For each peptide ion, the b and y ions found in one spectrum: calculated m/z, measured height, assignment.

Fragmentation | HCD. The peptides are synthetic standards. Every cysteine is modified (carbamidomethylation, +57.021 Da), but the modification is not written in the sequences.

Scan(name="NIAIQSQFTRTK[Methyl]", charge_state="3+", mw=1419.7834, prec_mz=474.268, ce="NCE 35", mass_to_charge=[161.1284, 228.1343, 262.1761, 299.1714, 333.7003, 397.7296, 418.2773, 441.2456, 505.2749, 519.3250, 561.8170, 580.3146, 597.3355, 653.8775, 666.3933, 794.4519, 881.4839, 1009.5425], intensity=[10, 36, 12, 12, 4, 7, 9, 32, 68, 19, 44, 2, 89, 1, 38, 28, 100, 56], label=["y1", "b2", "y2", "b3", "y5^2", "y6^2", "y3", "y7^2", "y8^2", "y4", "y9^2", "b10^2", "y10^2", "y11^2", "y5", "y6", "y7", "y8"])

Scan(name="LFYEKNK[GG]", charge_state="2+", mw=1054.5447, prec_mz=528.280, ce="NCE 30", mass_to_charge=[261.1598, 341.1840, 375.1987, 398.2034, 424.2231, 471.7376, 503.2936, 553.2657, 632.3362, 681.3607, 795.3995, 942.4680], intensity=[38, 1, 14, 7, 1, 8, 21, 3, 24, 6, 100, 20], label=["b2", "b5^2", "y2", "y5^2", "b3", "y6^2", "y3", "b4", "y4", "b5", "y5", "y6"])

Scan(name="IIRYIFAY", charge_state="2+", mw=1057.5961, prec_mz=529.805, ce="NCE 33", mass_to_charge=[182.0812, 227.1754, 253.1183, 273.6736, 330.2156, 383.2765, 400.1867, 546.3398, 659.4239, 806.4923, 832.4352, 877.5294, 945.5193], intensity=[100, 2, 31, 2, 2, 10, 2, 16, 48, 82, 16, 70, 7], label=["y1", "b2", "y2", "b4^2", "b5^2", "b3", "y3", "b4", "b5", "b6", "y6", "b7", "y7"])

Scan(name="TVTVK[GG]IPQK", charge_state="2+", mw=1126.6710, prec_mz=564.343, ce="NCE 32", mass_to_charge=[147.1128, 201.1234, 275.1714, 302.1711, 364.2267, 372.2242, 413.7609, 464.2847, 485.3082, 643.3774, 727.4461, 756.4614, 826.5145, 927.5622], intensity=[5, 43, 3, 12, 4, 100, 4, 7, 21, 2, 33, 2, 14, 55], label=["y1", "b2", "y2", "b3", "y5^2", "y3", "y6^2", "y7^2", "y4", "b5", "y5", "b6", "y6", "y7"])

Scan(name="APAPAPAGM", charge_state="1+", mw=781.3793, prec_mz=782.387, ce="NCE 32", mass_to_charge=[169.0972, 207.0798, 240.1343, 278.1169, 337.1870, 375.1697, 408.2242, 446.2068, 505.2769, 543.2595, 576.3140, 614.2966, 633.3355, 711.3494], intensity=[38, 2, 21, 4, 30, 100, 26, 8, 2, 45, 5, 7, 2, 6], label=["b2", "y2", "b3", "y3", "b4", "y4", "b5", "y5", "b6", "y6", "b7", "y7", "b8", "y8"])